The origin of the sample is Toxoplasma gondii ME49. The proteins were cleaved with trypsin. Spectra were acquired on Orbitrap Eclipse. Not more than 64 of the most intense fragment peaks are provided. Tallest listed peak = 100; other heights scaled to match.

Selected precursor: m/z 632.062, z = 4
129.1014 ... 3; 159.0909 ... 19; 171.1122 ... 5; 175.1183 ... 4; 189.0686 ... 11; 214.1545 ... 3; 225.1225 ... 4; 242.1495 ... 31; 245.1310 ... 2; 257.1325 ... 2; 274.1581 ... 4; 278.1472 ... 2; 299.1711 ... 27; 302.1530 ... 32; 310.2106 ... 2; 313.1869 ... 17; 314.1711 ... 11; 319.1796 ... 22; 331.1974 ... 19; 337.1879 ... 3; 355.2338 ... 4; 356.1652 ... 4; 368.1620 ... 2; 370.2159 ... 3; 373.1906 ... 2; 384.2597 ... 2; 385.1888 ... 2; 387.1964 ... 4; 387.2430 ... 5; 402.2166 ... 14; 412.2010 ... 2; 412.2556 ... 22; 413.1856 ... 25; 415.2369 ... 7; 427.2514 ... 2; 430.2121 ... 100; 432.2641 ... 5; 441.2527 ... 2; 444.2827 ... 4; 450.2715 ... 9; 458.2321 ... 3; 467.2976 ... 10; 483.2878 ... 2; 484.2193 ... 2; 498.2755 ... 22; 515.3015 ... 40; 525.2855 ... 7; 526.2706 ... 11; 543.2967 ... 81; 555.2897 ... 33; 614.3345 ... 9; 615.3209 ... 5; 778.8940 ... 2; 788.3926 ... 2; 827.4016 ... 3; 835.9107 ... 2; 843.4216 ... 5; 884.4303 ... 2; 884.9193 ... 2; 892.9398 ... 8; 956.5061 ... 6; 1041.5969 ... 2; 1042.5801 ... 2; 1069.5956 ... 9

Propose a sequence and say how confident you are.
RIVEESEIIKEDDNNWPAPDR, probability 0.99

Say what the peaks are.
ion	m/z
y5	555.2897
imm. W	159.0909
b5^2+	314.1711
b9	1069.5956
b15^2+	892.9398
b8	956.5061
b7	843.4216
y3	387.1964
y1	175.1183
y4	458.2321
b14-NH3^2+	827.4016
a9	1041.5969
y5^2+	278.1472
b15-NH3^2+	884.4303
b13^2+	778.8940
b14^2+	835.9107

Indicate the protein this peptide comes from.
Mago nashi family protein 2, putative (TGME49_267420, S8EYX3), residues 118 to 138.

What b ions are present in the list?
b5, b7, b8, b9, b13, b14 and b15.